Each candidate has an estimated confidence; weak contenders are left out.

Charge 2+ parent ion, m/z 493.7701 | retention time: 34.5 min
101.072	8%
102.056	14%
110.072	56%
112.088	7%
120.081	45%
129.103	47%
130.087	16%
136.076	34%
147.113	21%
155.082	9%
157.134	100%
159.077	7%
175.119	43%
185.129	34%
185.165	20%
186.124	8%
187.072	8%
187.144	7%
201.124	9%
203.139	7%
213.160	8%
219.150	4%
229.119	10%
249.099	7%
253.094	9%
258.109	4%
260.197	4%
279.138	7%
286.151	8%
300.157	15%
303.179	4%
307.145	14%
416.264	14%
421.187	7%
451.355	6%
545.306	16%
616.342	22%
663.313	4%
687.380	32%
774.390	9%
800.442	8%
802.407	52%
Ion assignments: 157.13 is a2 | 802.41 is y7 | 175.12 is y1 | 185.13 is b2 | 687.38 is y6 | 616.34 is y5 | 545.31 is y4 | 300.16 is b3 | 416.26 is y3 | 102.06 is imm. E | 229.12 is internal LD | 201.12 is internal LD-CO | 187.07 is internal DA | 286.15 is y2-NH3 | 101.07 is imm. Q | 112.09 is imm. R-NH3 | 159.08 is internal DA-CO | 258.11 is internal DAA | 303.18 is y2
Best candidate: ALDAAELQR
Confidence: firm, 99%
PTMs: none | Chemical formula: C41H71N13O15 | Precursor mass error: +6.5 ppm | Explained intensity: 53% | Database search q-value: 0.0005 | Residues the ladder does not order: A1-L2

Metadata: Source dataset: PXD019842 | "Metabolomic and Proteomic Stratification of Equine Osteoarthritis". The biological source of the sample is Equus caballus. Cleavage enzyme: trypsin. Acquisition instrument: Q Exactive.